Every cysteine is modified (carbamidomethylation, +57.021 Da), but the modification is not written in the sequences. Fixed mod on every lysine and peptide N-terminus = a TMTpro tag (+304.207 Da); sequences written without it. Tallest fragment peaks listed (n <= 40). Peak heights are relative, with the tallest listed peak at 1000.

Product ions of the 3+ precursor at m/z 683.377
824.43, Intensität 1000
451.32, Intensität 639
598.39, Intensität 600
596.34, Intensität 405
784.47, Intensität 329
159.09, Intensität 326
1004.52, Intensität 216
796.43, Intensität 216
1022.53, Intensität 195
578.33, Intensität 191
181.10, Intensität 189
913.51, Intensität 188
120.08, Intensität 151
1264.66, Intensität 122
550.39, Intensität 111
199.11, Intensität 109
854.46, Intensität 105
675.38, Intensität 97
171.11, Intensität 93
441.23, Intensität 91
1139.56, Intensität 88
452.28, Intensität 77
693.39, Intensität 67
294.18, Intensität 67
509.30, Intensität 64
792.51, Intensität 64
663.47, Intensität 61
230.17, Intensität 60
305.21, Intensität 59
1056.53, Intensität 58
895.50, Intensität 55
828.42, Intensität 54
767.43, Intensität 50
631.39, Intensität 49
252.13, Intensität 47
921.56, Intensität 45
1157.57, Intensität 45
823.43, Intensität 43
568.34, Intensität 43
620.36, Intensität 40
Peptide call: FGSPMPTIEWFK - 0.99
Modified residues: only the fixed ones
Molecular formula: C86[13C]14H148N16[15N]4O23S
Theoretical neutral mass: 2047.1098 Da
Explained intensity: 85%
Cleavages seen: 10 of 11
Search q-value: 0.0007
Measured neutral mass: 2047.109 Da
Termini: one end was not made by the enzyme
Assigned peaks: 120.08 is immonium F, 159.09 is immonium W, 171.11 is int. PT-CO, 181.10 is int. PT-H2O, 199.11 is int. PT, 305.21 is tag ion, 441.23 is int. PTIE, 451.32 is y1, 452.28 is b1, 509.30 is b2, 568.34 is a3, 578.33 is b3-H2O, 596.34 is b3, 598.39 is y2, 675.38 is b4-H2O, 693.39 is b4, 784.47 is y3, 796.43 is a5, 824.43 is b5, 895.50 is y4-H2O, 913.51 is y4, 1004.52 is b7-H2O, 1022.53 is b7, 1264.66 is b9

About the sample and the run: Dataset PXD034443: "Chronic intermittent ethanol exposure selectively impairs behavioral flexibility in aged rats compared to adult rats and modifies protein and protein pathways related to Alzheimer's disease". Sample from Rattus norvegicus. The sample: material: hippocampus; time: young adult (8 weeks old at start); tmt mix: ethanol gavage and water gavage rats; fraction: 19. Protease used: trypsin. Instrument for these spectra: Q Exactive HF.